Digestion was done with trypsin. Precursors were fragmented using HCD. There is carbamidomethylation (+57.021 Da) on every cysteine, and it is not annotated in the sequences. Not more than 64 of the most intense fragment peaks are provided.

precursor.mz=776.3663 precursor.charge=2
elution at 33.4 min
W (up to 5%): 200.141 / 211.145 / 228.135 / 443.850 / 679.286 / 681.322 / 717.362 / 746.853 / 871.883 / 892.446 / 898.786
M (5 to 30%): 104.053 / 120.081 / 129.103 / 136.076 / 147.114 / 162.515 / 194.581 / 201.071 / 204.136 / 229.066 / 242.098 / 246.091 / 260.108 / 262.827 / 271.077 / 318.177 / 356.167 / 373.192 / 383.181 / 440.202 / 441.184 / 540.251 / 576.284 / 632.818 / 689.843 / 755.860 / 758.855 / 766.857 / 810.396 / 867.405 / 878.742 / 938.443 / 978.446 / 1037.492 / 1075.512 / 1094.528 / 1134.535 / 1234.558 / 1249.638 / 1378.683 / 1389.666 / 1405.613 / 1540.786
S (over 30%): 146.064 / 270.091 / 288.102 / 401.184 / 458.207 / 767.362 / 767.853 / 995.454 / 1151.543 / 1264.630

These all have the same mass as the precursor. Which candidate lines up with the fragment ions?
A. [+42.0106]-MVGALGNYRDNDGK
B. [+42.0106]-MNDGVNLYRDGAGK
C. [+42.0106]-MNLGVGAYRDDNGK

Choice C, [+42.0106]-MNLGVGAYRDDNGK.

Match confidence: 99%
Annotation: 1151.543 -> y_11; 995.454 -> y_9; 288.102 -> b_2; 270.091 -> b_2-18; 767.362 -> precursor-18^2; 767.853 -> precursor-17^2; 458.207 -> b_4; 146.064 -> a_1; 1264.630 -> y_12; 401.184 -> b_3; 1094.528 -> y_10; 632.818 -> y_12^2; 689.843 -> y_13^2; 1378.683 -> y_13; 318.177 -> y_3; 204.136 -> y_2; 978.446 -> y_9-17; 576.284 -> y_11^2; 147.114 -> y_1; 867.405 -> y_7; 1134.535 -> y_11-17; 1234.558 -> b_11; 260.108 -> a_2; 136.076 -> immonium Y; 373.192 -> a_3; 1405.613 -> b_13; 441.184 -> b_4-17; 440.202 -> b_4-18; 271.077 -> b_2-17; 129.103 -> y_1-18; 383.181 -> b_3-18; 104.053 -> immonium M; 540.251 -> b_5-17; 938.443 -> y_8; 200.141 -> internal-NL-28; 681.322 -> y_13-17^2; 228.135 -> internal-NL